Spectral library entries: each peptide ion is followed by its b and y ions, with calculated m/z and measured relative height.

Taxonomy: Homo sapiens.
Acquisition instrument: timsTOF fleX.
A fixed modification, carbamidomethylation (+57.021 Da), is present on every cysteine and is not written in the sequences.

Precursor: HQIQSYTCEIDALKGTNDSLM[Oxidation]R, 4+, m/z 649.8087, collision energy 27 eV
379.185 41 b6^2+
379.209 33 b3
429.709 4 b7^2+
507.267 26 b4
522.270 10 y4
574.245 35 b9^2+
575.798 33 y10^2+
594.299 42 b5
611.316 63 y11^2+
637.297 17 y5
668.830 77 y12^2+
723.820 24 b12^2+
725.372 43 y13^2+
751.340 8 y6
757.363 36 b6
789.893 100 y14^2+
852.388 19 y7
858.410 39 b7
869.909 62 y15^2+
872.920 27 b15^2+
909.409 57 y8
920.432 50 y16^2+
1001.964 32 y17^2+
1018.441 22 b8
1037.504 4 y9
1045.480 31 y18^2+
1147.484 25 b9
1211.554 4 b21^2+

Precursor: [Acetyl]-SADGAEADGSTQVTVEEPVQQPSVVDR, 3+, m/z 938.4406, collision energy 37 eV
373.135 64 b4
389.214 89 y3
562.807 100 y10^2+
573.215 62 b6
644.252 61 b7
672.367 37 y6
791.907 74 y14^2+
800.426 50 y7
928.485 62 y8
1027.553 83 y9
1028.021 32 y19^2+

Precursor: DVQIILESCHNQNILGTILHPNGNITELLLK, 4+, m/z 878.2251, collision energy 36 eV
215.103 17 b2
343.161 28 b3
456.245 90 b4
486.365 22 y4
569.329 100 b5
682.413 64 b6
719.343 51 b12^2+
731.425 38 y13^2+
776.365 79 b13^2+
811.456 31 b7
832.907 91 b14^2+
867.001 86 y16^2+
889.449 31 b15^2+
917.959 59 b16^2+
923.543 59 y17^2+
943.582 6 y8
1000.604 22 y9
1037.107 36 y19^2+
1101.136 46 y20^2+
1211.699 46 y11
1306.703 27 y23^2+
1309.620 18 b11
1348.758 33 y12

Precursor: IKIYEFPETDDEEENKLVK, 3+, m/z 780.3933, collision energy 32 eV
355.270 61 b3
446.252 90 b7^2+
647.376 28 b5
773.368 34 y13^2+
794.445 49 b6
846.902 74 y14^2+
891.497 49 b7
911.423 71 y15^2+
990.957 76 b16^2+
992.955 72 y16^2+
1049.497 100 y17^2+
1103.558 72 y9
1121.588 60 b9

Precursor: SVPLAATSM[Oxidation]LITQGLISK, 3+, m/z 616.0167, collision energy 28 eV
397.245 31 b4
460.313 27 y4
517.334 21 y5
603.842 45 y11^2+
640.366 7 b7
645.393 39 y6
746.441 100 y7
830.471 32 y16^2+
859.525 32 y8
874.434 7 b9
972.609 14 y9
987.518 17 b10
1119.644 8 y10
1201.650 29 b12
1206.676 33 y11
1378.761 7 y13
1499.814 24 b15

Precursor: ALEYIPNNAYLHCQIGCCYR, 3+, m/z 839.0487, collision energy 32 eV
477.234 70 b4
590.318 32 b5
687.371 8 b6
715.265 46 y5
963.414 100 y15^2+
1019.956 50 y16^2+
1089.482 29 b18^2+
1101.488 51 y17^2+
1166.009 63 y18^2+
1253.497 23 y9
1366.581 47 y10

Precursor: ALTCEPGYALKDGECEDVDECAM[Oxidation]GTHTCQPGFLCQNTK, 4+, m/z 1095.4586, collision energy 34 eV
575.249 89 b5
753.351 100 b14^2+
874.896 59 y15^2+
892.387 72 b8
955.401 88 b17^2+
1004.935 14 b18^2+
1126.970 86 b20^2+
1185.982 75 y20^2+
1192.578 25 y10

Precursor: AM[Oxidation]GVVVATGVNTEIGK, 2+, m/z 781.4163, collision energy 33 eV
219.080 64 b2
317.218 59 y3
375.170 88 b4
446.261 31 y4
474.238 24 b5
547.309 100 y5
573.307 99 b6
644.344 39 b7
661.352 75 y6
745.391 71 b8
760.420 54 y7
802.413 60 b9
817.441 46 y8
901.481 33 b10
918.489 77 y9
989.526 65 y10
1015.524 12 b11
1088.595 24 y11
1187.663 48 y12
1343.753 16 y14
1358.698 22 b14